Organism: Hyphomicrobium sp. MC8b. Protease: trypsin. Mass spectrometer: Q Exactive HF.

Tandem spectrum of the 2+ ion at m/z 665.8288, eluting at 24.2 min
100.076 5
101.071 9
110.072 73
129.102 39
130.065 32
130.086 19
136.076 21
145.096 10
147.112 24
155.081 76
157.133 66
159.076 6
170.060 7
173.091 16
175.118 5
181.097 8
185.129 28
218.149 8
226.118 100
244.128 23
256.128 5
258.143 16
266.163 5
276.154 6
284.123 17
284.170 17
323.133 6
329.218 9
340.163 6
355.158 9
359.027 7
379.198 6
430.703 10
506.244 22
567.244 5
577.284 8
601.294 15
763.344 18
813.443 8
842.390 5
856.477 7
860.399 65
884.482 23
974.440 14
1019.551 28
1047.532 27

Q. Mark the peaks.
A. {"129.102": "y1-H2O", "130.086": "y1-NH3", "145.096": "a2", "147.112": "y1", "155.081": "b2-H2O", "157.133": "int. AI-CO", "173.091": "b2", "185.129": "int. AI", "226.118": "b3-H2O", "244.128": "b3", "258.143": "y2-H2O", "276.154": "y2", "284.123": "int. PGE", "355.158": "int. PGEA", "430.703": "y8²⁺", "506.244": "y4", "577.284": "y5", "763.344": "y7", "842.390": "y8-H2O", "860.399": "y8", "974.440": "y9"}

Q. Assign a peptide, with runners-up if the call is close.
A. ATAINPGEATEEK [firm, 99%]

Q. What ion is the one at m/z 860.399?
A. That peak, m/z 860.399, is y8: the last 8 residues (PGEATEEK), charge 1+.

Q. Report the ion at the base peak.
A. m/z 226.118 is labelled b3-H2O, which refers to the first 3 residues (ATA), charge 1+ after loss of water.

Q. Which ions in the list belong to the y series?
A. y1, y2, y4, y5, y7, y8 and y9.

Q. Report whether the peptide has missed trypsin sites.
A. Missed sites: 0.